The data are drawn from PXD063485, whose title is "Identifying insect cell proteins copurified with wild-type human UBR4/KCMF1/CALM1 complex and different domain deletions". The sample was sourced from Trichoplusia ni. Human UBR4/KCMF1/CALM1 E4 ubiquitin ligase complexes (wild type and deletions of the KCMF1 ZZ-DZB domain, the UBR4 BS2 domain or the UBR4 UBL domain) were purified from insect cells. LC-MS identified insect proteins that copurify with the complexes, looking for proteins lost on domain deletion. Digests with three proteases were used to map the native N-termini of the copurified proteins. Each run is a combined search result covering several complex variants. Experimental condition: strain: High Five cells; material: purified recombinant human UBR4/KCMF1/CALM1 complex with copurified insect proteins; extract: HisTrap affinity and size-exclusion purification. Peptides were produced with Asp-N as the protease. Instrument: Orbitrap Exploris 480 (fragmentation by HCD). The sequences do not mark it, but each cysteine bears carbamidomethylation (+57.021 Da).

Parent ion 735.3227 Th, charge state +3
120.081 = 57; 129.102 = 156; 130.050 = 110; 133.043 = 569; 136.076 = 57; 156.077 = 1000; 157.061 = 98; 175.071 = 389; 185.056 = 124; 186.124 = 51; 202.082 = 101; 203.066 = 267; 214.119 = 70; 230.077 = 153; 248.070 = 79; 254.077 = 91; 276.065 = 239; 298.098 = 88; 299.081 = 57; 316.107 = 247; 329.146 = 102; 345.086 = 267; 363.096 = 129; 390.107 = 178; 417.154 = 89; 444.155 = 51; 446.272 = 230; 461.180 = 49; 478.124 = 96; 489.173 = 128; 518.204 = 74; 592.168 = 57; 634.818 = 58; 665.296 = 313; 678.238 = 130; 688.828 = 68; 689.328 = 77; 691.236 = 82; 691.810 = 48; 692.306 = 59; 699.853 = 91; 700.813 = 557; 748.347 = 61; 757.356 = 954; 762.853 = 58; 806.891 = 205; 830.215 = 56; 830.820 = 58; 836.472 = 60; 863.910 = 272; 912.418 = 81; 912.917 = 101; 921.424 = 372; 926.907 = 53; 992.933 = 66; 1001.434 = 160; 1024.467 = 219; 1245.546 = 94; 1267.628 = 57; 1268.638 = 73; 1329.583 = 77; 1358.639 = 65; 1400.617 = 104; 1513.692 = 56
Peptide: DSCDNVIAGFRYKCTTCH - 0.90
Mods: only the fixed ones
Elemental formula: C90H138N28O31S3
Mass error: +9.9 ppm
Bond coverage: 12 of 17
From protein: Sequestosome-1-like isoform X1 (LOC113496361, A0A7E5VT66)
Position in protein: 127-144
Residues the ladder does not order: D1-S2, G9-K13
Matched peaks: y1 156.077, y12 2+ 757.356, imm(C(cam)) 133.043, y11 2+ 700.813, a2 175.071, y15 2+ 921.424, y10 2+ 665.296, y14 2+ 863.910, b2 203.066, b3-H2O 345.086, y2 316.107, internal CD 276.065, y13 2+ 806.891, internal CDN 390.107, y16 2+ 1001.434, internal DN 230.077, y5 678.238, b3 363.096, internal CDNV 489.173, b2-H2O 185.056, y11 1400.617, internal DNV 329.146, internal DN-CO 202.082, y15-NH3 2+ 912.917, b4 478.124, y3 417.154, y2-H2O 298.098, b6 691.236, y15-H2O 2+ 912.418, internal SC 248.070, y10 1329.583, y4 518.204, internal NV 214.119, y16-NH3 2+ 992.933, y12-H2O 2+ 748.347, y11-NH3 2+ 692.306, b5 592.168, imm(Y) 136.076, imm(F) 120.081, y12 1513.692, internal NV-CO 186.124, y11-H2O 2+ 691.810